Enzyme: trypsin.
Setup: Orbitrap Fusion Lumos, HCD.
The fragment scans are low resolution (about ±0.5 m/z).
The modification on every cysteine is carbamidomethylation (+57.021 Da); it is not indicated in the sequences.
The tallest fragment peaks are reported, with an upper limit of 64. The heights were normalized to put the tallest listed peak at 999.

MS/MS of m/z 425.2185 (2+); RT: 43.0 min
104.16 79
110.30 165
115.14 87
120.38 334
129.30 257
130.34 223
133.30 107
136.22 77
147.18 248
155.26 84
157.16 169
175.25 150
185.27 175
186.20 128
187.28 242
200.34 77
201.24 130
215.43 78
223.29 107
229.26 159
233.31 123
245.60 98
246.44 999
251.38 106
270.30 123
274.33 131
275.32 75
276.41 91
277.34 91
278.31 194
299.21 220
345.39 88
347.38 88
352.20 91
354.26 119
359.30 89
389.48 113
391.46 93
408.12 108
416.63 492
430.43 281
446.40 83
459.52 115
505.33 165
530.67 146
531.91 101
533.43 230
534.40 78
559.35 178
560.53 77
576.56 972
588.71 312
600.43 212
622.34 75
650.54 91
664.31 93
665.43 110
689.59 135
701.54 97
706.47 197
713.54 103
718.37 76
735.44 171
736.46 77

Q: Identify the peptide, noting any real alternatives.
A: CIANIMK
Match confidence: 0.99

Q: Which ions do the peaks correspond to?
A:
a2	246.44
y5	576.56
precursor-H2O 2+	416.63
y1-H2O	129.30
y1	147.18
y2	278.31
y4	505.33
y6	689.59
b2	274.33
b4	459.52
a1	133.30
y3	391.46
b3	345.39
imm M	104.16

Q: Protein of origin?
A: ELMO domain-containing protein 2 (Elmod2, Q8BGF6), residues 73 to 79.

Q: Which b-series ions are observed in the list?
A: b2, b3 and b4.

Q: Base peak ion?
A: m/z: 246.44 | Ion: a2 | Description: the first 2 residues (CI), charge 1+, minus CO

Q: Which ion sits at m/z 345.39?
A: The signal at m/z 345.39 is annotated b3: the first 3 residues (CIA), charge 1+.